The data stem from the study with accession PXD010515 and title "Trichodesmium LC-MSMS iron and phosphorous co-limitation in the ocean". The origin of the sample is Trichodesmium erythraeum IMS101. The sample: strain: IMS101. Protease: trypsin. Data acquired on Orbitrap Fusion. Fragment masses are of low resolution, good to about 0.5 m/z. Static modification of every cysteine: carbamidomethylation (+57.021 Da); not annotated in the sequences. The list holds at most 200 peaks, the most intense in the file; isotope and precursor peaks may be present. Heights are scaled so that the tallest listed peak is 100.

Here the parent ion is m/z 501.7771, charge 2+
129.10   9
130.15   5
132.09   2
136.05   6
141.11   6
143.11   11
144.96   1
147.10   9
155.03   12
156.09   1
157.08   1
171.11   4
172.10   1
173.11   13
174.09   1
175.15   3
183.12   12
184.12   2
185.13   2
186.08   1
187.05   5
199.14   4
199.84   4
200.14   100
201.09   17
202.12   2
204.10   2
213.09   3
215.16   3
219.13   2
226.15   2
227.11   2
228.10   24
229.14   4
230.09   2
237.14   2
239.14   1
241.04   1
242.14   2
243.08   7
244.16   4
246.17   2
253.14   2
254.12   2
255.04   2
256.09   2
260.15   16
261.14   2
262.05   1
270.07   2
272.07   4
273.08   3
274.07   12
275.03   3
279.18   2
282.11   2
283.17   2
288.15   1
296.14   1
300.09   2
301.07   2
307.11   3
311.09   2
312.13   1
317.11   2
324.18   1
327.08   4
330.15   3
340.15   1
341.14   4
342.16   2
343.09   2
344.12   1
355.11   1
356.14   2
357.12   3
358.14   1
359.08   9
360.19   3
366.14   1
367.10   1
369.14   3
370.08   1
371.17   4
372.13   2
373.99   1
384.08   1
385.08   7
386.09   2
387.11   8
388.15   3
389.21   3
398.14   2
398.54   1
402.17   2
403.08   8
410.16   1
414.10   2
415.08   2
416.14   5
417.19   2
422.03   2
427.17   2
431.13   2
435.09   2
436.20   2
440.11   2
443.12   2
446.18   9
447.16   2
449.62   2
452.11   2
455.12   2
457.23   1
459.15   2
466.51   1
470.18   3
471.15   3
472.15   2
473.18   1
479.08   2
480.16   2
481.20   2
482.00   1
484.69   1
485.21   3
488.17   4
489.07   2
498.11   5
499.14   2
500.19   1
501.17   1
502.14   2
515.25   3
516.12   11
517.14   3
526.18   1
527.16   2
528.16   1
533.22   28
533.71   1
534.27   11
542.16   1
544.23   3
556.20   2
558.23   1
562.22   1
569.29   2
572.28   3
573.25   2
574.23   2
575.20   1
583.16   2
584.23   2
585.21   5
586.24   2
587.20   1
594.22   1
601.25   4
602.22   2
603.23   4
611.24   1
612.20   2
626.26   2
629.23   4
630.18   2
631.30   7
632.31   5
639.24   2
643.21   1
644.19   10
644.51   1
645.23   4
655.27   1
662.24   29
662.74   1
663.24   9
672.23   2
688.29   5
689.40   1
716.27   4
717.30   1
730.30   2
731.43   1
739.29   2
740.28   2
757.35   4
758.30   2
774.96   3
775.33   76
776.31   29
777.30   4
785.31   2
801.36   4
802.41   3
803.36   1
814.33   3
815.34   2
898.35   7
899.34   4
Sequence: NIIESGELK [0.99]
Modified residues: none | Theoretical neutral mass: 1001.5393 Da | Error: +0.3 ppm | Intensity explained: 43% | Bonds covered: 7 of 8 | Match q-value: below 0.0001 | Protein: Transaldolase (tal, Q118F4) | Organism: Trichodesmium erythraeum
Identified fragments: 147.10 y1; 260.15 y2; 389.21 y3; 446.18 y4; 533.22 y5; 662.24 y6; 775.33 y7; 228.10 b2; 341.14 b3; 470.18 b4; 129.10 y1-H2O; 242.14 y2-H2O; 243.08 y2-NH3; 371.17 y3-H2O; 515.25 y5-H2O; 516.12 y5-NH3; 644.19 y6-H2O; 757.35 y7-H2O; 200.14 a2; 447.16 y4 M+1; 517.14 y5-NH3 M+1; 776.31 y7 M+1